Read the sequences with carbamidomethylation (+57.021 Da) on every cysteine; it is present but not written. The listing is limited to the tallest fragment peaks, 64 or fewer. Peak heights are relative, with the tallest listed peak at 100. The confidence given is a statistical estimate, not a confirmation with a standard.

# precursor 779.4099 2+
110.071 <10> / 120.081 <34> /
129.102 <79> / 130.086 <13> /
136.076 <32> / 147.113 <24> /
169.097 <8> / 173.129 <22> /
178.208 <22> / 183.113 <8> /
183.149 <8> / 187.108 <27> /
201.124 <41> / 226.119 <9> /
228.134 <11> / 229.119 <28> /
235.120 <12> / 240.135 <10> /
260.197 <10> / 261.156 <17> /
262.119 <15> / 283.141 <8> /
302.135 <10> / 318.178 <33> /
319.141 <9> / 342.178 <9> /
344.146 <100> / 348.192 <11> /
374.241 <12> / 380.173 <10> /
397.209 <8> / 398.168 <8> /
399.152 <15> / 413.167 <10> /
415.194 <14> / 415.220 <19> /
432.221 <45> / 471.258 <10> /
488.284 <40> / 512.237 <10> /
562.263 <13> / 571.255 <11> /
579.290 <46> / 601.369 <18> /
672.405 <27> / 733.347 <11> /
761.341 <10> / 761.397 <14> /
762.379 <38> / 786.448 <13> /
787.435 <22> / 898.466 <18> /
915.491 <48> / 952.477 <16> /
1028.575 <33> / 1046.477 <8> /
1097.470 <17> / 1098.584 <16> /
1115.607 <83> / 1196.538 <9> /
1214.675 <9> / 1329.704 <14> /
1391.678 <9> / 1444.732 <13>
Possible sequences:
1) IDDVSLQN[Deamidated]AINNIK [fairly high]
PTMs: deamidation on N8
Molecular formula: C66H112N18O25
Monoisotopic mass: 1556.8046 Da
Error: +0.4 ppm
Explained intensity: 56%
Precursor neutral mass: 1556.805 Da
Ions assigned:
129.102 y1-H2O+
130.086 y1-NH3+
147.113 y1+
169.097 int(VS-H2O)
187.108 int(VS)
201.124 a2+
228.134 int(IN)
229.119 b2+
260.197 y2+
302.135 int(DVS)
342.178 int(INN)
344.146 b3+
374.241 y3+
415.220 int(DVSL)
471.258 y4-NH3+
488.284 y4+
512.237 b5-H2O+
601.369 y5+
672.405 y6+
787.435 y7+
898.466 y8-NH3+
915.491 y8+
1028.575 y9+
1098.584 y10-NH3+
1115.607 y10+
1214.675 y11+
1329.704 y12+
1444.732 y13+

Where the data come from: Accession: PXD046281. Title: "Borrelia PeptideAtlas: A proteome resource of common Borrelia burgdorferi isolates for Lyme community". organism=Borreliella burgdorferi. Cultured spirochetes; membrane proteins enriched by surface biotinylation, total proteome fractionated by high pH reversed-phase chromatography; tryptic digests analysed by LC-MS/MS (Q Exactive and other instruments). The sample: run type: fraction series; strain: B31-5A4; extract: total proteome, high pH reversed-phase fractionation; fraction: fraction 14.